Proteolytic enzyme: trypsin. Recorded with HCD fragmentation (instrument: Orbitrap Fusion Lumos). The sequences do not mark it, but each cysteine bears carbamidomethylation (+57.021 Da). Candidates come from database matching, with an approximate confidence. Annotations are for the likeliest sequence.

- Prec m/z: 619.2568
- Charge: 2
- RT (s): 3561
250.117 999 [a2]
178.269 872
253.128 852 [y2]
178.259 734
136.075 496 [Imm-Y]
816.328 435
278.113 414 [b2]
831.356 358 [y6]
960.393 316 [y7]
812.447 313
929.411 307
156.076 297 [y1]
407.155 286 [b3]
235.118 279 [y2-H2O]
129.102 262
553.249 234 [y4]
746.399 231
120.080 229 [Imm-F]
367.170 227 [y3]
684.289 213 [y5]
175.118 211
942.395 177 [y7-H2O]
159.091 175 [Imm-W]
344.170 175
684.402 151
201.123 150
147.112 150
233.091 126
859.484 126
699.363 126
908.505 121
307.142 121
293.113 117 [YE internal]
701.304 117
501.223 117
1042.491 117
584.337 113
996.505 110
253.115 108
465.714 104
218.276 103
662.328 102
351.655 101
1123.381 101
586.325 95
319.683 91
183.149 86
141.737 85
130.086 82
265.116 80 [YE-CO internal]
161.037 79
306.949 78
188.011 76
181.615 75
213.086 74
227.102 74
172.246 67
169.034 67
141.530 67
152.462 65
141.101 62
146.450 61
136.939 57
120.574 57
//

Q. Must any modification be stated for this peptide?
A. No, there is none to report.

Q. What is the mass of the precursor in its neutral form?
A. The m/z less the proton mass (1.00728), all multiplied by 2, is 1236.499 Da.

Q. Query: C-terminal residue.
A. H = histidine.

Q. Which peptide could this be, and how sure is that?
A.
#1 NYEFMWNPH, 99%